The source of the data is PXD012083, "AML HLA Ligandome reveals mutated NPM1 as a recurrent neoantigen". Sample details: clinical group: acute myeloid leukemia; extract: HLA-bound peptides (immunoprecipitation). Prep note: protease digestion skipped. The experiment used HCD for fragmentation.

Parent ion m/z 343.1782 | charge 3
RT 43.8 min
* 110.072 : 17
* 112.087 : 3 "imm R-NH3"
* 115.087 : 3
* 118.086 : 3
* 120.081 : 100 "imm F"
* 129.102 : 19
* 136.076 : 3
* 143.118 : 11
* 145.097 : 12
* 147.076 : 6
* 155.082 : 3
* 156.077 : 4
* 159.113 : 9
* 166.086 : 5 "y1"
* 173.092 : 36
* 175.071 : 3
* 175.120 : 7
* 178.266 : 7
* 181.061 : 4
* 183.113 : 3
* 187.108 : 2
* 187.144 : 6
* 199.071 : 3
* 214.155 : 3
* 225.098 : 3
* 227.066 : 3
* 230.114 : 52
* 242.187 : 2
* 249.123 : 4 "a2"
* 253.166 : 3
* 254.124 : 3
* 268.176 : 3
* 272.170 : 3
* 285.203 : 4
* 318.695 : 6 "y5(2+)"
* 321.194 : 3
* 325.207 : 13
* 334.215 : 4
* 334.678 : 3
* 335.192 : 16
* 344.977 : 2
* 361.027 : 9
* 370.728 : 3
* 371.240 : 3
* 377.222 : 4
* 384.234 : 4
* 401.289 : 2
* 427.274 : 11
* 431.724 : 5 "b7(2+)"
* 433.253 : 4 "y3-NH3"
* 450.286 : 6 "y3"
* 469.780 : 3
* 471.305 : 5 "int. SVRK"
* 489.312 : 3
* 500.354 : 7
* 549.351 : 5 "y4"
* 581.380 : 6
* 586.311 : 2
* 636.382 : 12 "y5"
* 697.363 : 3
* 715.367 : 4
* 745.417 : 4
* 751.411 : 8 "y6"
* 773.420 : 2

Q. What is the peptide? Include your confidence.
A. FEDSVRKF
Estimated probability: 0.99

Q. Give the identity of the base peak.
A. Peak at m/z 120.081, assigned imm F: the immonium ion of phenylalanine.

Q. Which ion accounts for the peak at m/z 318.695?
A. Assignment for m/z 318.695: y5(2+), i.e. the last 5 residues (SVRKF), charge 2+.

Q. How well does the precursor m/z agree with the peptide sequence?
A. Theoretical m/z = 343.1784, thus error = -0.7 ppm.

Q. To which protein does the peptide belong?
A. Eukaryotic translation initiation factor 3 subunit K (EIF3K, Q9UBQ5), residues 134 to 141.